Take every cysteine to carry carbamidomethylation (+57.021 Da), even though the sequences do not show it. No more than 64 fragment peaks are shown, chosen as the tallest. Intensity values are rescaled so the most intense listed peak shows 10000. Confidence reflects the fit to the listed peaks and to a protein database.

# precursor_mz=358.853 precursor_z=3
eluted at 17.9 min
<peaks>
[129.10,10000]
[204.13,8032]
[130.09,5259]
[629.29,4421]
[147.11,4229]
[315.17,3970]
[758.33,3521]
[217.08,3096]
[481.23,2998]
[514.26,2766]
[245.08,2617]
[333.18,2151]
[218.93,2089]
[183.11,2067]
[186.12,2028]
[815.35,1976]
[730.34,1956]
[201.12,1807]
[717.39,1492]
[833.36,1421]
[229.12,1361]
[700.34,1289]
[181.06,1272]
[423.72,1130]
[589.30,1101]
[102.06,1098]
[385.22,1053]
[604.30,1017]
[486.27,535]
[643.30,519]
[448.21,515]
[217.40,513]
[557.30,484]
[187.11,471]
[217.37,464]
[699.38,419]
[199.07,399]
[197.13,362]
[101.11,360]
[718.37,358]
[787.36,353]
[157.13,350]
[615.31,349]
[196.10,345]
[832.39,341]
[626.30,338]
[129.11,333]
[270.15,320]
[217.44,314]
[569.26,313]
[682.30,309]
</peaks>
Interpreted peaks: 101.11 [K immonium], 102.06 [E immonium], 129.10 [y_1-H2O], 129.11 [R immonium], 130.09 [y_1-NH3], 147.11 [y_1], 186.12 [y_2-H2O], 187.11 [y_2-NH3], 201.12 [a_2], 204.13 [y_2], 217.08 [int(DE-CO)], 229.12 [b_2], 245.08 [int(DE)], 315.17 [y_3-H2O], 333.18 [y_3], 385.22 [int(LRD)], 423.72 [y_7++], 448.21 [y_4], 481.23 [y_8++], 514.26 [int(DELR)], 604.30 [y_5], 699.38 [y_6-H2O], 717.39 [y_6]
Match: LDELRDEGK
Match probability: 99%
Monoisotopic mass: 1073.5353 Da
Intensity explained: 67%
Bond coverage: 8 of 8

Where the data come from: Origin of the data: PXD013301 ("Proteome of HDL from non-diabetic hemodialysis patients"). Source organism: Homo sapiens. Conditions of this sample: material: HDL from plasma; clinical group: healthy control (potential kidney donor). Digest: trypsin. Acquisition was done on Q Exactive.